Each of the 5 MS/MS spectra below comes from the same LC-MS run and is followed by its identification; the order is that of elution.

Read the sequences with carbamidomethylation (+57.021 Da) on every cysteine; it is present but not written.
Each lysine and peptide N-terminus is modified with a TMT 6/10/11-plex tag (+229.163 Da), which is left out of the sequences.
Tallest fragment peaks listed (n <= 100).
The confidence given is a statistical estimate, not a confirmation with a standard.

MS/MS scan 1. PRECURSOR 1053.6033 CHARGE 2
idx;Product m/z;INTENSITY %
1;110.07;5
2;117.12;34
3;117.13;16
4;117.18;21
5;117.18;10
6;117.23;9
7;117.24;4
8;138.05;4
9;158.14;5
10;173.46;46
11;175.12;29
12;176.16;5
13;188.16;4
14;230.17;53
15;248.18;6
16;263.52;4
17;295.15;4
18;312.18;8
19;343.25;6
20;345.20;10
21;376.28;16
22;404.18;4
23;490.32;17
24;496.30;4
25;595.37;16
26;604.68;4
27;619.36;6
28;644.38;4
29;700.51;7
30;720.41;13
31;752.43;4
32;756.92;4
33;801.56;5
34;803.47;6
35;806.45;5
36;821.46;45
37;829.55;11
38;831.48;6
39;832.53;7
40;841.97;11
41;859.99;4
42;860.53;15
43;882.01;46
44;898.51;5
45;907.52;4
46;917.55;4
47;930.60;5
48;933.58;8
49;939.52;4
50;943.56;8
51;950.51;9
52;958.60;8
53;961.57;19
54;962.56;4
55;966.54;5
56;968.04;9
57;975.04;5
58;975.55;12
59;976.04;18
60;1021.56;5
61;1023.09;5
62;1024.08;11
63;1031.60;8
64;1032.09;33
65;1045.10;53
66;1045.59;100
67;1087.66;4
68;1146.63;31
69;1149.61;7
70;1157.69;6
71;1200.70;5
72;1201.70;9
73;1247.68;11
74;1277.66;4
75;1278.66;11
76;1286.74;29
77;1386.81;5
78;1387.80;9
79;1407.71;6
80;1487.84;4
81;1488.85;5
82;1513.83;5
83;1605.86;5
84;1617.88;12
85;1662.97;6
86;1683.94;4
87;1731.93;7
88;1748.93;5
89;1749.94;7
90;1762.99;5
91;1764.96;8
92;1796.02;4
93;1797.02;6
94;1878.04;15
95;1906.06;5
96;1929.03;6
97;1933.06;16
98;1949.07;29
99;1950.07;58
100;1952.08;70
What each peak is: 230.17 = tag ion; 343.25 = b1; 376.28 = y1; 490.32 = y2; 619.36 = y3; 644.38 = b7^2+; 700.51 = b2; 720.41 = y4; 801.56 = a3; 829.55 = b3; 930.60 = a4; 958.60 = b4; 1045.10 = p-NH3^2+; 1045.59 = p-NH3^2+ 13C; 1200.70 = b6; 1277.66 = y9; 1386.81 = b8; 1487.84 = b9; 1488.85 = b9 13C
Sequences that fit:
- LKEEQNSVTENK [90%]
Calculated monoisotopic mass: 2105.1937 Da | Precursor error: -0.8 ppm

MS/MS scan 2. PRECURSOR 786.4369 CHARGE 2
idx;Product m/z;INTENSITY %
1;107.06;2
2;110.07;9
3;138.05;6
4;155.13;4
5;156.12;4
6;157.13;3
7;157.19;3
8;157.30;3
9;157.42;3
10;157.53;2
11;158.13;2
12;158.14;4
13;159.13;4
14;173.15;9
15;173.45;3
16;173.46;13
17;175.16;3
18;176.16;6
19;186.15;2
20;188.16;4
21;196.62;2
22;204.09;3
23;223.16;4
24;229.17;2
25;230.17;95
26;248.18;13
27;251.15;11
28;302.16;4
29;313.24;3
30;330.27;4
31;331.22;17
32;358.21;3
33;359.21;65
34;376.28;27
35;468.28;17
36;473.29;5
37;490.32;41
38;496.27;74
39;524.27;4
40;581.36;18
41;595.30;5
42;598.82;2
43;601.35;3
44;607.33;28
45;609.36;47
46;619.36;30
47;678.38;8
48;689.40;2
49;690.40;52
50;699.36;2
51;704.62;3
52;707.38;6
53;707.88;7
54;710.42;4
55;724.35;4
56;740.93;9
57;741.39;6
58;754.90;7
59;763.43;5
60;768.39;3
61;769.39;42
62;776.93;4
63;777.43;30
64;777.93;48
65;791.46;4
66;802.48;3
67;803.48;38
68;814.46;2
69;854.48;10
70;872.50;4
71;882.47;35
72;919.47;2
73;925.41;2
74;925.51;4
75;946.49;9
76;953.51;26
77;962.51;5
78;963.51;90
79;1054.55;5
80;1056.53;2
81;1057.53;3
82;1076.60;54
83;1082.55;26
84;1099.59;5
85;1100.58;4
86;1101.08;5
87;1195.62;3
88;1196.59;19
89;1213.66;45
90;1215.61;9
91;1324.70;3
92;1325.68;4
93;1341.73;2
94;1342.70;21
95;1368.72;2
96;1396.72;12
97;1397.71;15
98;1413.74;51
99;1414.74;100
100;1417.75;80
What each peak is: 110.07 = imm. H; 223.16 = internal HL-CO; 230.17 = tag ion; 251.15 = internal HL; 331.22 = a1; 359.21 = b1; 376.28 = y1; 468.28 = a2; 473.29 = y2-NH3; 490.32 = y2; 496.27 = b2; 524.27 = internal HLCL; 581.36 = a3; 598.82 = y8-NH3^2+; 601.35 = y3-H2O; 607.33 = y8^2+; 609.36 = b3; 619.36 = y3; 690.40 = y4; 741.39 = a4; 769.39 = b4; 777.43 = p-H2O^2+; 777.93 = p-NH3^2+; 803.48 = y5; 854.48 = a5; 882.47 = b5; 925.51 = a6; 946.49 = y6-NH3; 953.51 = b6; 963.51 = y6; 1054.55 = a7; 1076.60 = y7; 1082.55 = b7; 1196.59 = b8; 1213.66 = y8
Sequences that fit:
- EHLCLAENK [99%]
Calculated monoisotopic mass: 1570.8543 Da | Precursor error: +3.1 ppm

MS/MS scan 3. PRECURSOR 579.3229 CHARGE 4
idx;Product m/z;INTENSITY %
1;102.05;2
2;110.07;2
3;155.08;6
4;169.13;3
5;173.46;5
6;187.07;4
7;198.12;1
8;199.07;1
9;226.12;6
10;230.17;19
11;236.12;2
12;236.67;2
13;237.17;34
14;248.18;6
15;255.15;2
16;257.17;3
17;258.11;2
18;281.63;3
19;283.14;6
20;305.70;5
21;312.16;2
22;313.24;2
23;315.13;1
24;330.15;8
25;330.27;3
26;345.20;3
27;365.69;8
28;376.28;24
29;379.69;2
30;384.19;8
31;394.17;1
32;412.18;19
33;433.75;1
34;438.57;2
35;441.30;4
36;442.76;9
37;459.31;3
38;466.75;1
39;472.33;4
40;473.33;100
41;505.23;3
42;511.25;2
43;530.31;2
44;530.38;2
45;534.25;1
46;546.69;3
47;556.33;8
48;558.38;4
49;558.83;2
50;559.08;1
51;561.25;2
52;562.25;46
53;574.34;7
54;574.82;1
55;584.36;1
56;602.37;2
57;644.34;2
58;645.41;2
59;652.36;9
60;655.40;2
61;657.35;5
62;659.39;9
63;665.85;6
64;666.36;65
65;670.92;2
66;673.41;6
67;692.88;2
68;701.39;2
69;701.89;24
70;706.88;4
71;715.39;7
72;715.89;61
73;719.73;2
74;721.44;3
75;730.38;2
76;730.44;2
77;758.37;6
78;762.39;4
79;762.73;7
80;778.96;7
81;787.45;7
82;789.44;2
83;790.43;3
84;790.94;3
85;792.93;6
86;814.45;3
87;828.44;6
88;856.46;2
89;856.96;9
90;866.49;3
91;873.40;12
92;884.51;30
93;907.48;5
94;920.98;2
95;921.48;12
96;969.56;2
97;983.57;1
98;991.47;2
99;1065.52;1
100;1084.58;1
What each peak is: 102.05 = imm. E; 155.08 = internal GP; 187.07 = internal GE; 226.12 = internal PGA; 230.17 = tag ion; 237.17 = y2^2+; 258.11 = internal AGE; 283.14 = internal PGAG; 312.16 = internal PVD; 315.13 = internal GAGE; 345.20 = b1; 376.28 = y1; 412.18 = internal PGAGE; 433.75 = y7-H2O^2+; 441.30 = internal TK-H2O; 442.76 = y7^2+; 459.31 = internal TK; 473.33 = y2; 505.23 = b2; 534.25 = a3; 556.33 = internal DTK-H2O; 558.38 = internal TKV; 562.25 = b3; 574.34 = internal DTK; 574.82 = p-H2O^4+; 584.36 = y3-H2O; 602.37 = y3; 657.35 = b8-H2O^2+; 659.39 = y4; 666.36 = b8^2+; 670.92 = y9^2+; 673.41 = internal VDTK; 706.88 = b9-H2O^2+; 715.89 = b9^2+; 721.44 = y10^2+; 730.38 = a5; 758.37 = b5; 778.96 = y11^2+; 787.45 = y6; 792.93 = b11^2+; 828.44 = b12^2+; 856.96 = b13^2+; 866.49 = y7-H2O; 873.40 = b6; 884.51 = y7; 921.48 = b14^2+; 983.57 = y8
Sequences that fit:
- DCGPVDTKVPGAGEPK [99%]
Calculated monoisotopic mass: 2313.2607 Da | Precursor error: +0.8 ppm

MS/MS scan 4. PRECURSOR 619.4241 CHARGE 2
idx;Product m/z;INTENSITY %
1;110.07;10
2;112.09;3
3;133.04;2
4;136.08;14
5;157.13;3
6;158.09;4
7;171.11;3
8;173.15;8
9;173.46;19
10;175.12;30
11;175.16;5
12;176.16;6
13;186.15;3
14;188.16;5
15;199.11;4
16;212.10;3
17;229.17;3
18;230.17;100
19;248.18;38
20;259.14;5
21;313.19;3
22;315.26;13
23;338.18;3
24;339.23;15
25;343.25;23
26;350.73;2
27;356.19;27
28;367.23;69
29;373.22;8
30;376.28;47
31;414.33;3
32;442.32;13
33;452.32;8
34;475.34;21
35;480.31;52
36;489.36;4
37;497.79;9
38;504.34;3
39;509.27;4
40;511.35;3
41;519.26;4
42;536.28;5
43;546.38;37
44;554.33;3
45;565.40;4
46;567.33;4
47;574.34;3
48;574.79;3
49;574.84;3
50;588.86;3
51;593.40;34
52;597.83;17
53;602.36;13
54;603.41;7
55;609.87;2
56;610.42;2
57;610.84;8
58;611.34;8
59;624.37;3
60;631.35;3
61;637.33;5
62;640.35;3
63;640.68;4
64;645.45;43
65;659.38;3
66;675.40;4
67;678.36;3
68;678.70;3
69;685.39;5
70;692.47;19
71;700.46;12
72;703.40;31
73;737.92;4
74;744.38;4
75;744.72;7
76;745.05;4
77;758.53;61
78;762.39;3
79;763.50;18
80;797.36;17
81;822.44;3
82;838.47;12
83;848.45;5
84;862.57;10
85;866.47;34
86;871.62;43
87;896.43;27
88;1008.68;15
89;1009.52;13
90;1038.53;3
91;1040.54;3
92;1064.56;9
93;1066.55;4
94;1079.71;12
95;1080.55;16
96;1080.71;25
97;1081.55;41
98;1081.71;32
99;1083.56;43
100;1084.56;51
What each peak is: 110.07 = imm. H; 230.17 = tag ion; 339.23 = a1; 367.23 = b1; 376.28 = y1; 452.32 = a2; 475.34 = y2; 480.31 = b2; 546.38 = y3; 565.40 = a3; 593.40 = b3; 610.42 = p-H2O^2+; 645.45 = y4; 692.47 = b4; 758.53 = y5; 763.50 = b5; 862.57 = b6; 871.62 = y6
Sequences that fit:
- HIIVAVK [99%]
Calculated monoisotopic mass: 1236.8324 Da | Precursor error: +1.0 ppm
Looks chimeric with: LVCTYPTR (2+), giving 175.12 = y1; 373.22 = y3; 442.32 = b2; 536.28 = y4; 602.36 = b3; 637.33 = y5; 703.40 = b4; 797.36 = y6; 866.47 = b5; 896.43 = y7; 1064.56 = b7

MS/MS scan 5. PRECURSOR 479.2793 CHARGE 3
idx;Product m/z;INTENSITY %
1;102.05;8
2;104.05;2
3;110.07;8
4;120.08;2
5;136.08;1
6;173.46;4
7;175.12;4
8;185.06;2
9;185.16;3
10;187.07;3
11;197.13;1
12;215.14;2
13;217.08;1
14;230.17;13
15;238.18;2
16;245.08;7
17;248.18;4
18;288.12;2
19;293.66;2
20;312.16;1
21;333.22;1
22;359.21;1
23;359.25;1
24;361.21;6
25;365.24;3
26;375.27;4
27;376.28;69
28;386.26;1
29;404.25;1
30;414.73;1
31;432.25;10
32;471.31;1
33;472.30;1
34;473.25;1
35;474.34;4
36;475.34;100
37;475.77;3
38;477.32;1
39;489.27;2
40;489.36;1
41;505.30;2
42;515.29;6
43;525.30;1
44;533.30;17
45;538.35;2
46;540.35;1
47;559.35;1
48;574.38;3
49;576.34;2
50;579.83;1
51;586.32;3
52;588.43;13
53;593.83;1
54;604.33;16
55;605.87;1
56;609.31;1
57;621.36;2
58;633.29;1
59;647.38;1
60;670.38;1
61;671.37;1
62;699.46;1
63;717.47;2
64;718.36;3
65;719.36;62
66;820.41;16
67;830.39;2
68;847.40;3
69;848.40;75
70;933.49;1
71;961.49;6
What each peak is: 102.05 = imm. E; 104.05 = imm. M; 187.07 = internal AD; 217.08 = internal DE-CO; 230.17 = tag ion; 238.18 = y2^2+; 245.08 = internal DE; 288.12 = internal TAD; 333.22 = a1; 359.21 = y8^3+; 359.25 = y1-NH3; 361.21 = b1; 376.28 = y1; 404.25 = a2; 432.25 = b2; 475.34 = y2; 505.30 = a3; 515.29 = b3-H2O; 533.30 = b3; 576.34 = a4; 586.32 = b4-H2O; 588.43 = y3; 604.33 = b4; 699.46 = y4-H2O; 717.47 = y4; 719.36 = b5; 820.41 = a6; 830.39 = b6-H2O; 848.40 = b6; 933.49 = a7; 961.49 = b7
Sequences that fit:
- MATADEIVK [99%]
Calculated monoisotopic mass: 1434.8158 Da | Precursor error: +0.2 ppm

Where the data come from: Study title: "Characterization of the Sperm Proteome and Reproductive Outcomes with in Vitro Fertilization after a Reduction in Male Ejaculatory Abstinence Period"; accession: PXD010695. Sample species: Homo sapiens. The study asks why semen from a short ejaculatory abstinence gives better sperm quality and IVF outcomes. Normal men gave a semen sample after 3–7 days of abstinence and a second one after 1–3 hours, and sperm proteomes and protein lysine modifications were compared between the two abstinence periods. Sample conditions: material: sperm from semen; clinical group: normal. The digest was prepared with trypsin. Run on Orbitrap Fusion, fragmented with HCD.